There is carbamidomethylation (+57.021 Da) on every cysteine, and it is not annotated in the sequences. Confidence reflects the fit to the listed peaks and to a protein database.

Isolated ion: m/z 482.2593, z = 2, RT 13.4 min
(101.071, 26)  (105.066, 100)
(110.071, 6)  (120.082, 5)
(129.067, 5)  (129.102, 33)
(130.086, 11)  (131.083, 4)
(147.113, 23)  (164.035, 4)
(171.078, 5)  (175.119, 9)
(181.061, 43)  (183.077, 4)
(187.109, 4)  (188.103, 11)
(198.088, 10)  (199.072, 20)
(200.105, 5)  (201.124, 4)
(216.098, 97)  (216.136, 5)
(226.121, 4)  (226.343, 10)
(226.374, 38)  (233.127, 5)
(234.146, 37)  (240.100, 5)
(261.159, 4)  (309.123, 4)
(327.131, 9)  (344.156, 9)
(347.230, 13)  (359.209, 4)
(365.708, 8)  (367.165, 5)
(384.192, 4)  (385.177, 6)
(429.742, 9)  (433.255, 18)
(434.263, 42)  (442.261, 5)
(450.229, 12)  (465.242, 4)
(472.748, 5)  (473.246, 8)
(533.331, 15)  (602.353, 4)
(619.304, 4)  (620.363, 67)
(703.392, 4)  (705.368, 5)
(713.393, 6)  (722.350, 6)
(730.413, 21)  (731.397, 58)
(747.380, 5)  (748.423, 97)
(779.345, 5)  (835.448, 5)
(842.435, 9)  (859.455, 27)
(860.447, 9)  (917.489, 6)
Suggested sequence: SQQSVSLSK
P(correct): 99%
Modifications: none
Elemental formula: C39H70N12O16
Monoisotopic mass: 962.5033 Da
Mass error: +0.8 ppm
Share of listed intensity explained: 63%
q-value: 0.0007
Protein match: A-kinase anchor protein 13 (AKAP13, Q12802)
Residues: 1895-1903
Protein's organism: Homo sapiens
Order not fixed by the main ion series: S1-Q2
Peaks accounted for: imm Q (101.071), y1-H2O (129.102), y1-NH3 (130.086), y1 (147.113), internal SV (187.109), a2 (188.103), b2-H2O (198.088), b2-NH3 (199.072), internal SL (201.124), b2 (216.098), y2-H2O (216.136), y2 (234.146), b3-NH3 (327.131), b3 (344.156), y3 (347.230), y7-H2O²⁺ (365.708), y8-H2O²⁺ (429.742), y4 (434.263), y5 (533.331), y6-H2O (602.353), y6 (620.363), y7-H2O (730.413), y7-NH3 (731.397), y7 (748.423), y8-NH3 (859.455)

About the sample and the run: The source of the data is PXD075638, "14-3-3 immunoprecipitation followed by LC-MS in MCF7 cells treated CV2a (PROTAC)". The sample was prepared from Homo sapiens. Sample details: strain: MCF7; material: cells; extract: pan-14-3-3 immunoprecipitation. Cleavage enzyme: trypsin. MS/MS on Orbitrap Exploris 480, fragmentation by HCD.